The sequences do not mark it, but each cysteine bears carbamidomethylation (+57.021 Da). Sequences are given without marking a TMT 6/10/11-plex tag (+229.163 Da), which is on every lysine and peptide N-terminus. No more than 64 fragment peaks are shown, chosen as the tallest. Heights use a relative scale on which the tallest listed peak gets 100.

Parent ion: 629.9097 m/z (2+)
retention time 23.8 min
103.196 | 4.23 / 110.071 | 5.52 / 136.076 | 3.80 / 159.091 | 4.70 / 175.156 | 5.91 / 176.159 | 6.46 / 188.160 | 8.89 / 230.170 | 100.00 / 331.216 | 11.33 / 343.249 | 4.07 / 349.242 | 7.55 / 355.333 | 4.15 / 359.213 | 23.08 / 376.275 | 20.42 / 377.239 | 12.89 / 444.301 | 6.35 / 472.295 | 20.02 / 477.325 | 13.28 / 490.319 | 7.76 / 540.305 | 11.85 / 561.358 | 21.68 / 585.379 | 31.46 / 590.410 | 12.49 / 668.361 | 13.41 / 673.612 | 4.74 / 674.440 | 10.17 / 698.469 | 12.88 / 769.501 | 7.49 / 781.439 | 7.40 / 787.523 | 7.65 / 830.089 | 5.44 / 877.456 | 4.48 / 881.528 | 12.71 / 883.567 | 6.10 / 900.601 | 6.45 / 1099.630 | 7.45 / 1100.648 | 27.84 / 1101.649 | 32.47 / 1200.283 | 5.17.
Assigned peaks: tag ion (230.170) | a1 (331.216) | b1 (359.213) | y1 (376.275) | a2 (444.301) | b2 (472.295) | y2 (490.319) | y3 (561.358) | b3 (585.379) | y4 (674.440) | b4 (698.469) | b5 (769.501) | y5 (787.523) | y6 (900.601)
Proposed peptide: ELLIANK
ID confidence: about even
Could also be: EILLANK (about even)

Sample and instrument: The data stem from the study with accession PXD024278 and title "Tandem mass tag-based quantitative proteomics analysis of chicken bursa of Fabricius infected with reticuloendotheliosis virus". The sample was obtained from Gallus gallus. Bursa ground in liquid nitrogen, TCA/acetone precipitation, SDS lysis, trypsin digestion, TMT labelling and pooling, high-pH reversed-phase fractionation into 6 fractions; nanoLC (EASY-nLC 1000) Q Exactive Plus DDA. The sample: strain: specific-pathogen-free chicken; material: bursa of Fabricius; fraction: 5. Protein digestion was performed with trypsin. The fragmentation method was HCD, and the measurements were made on Q Exactive Plus.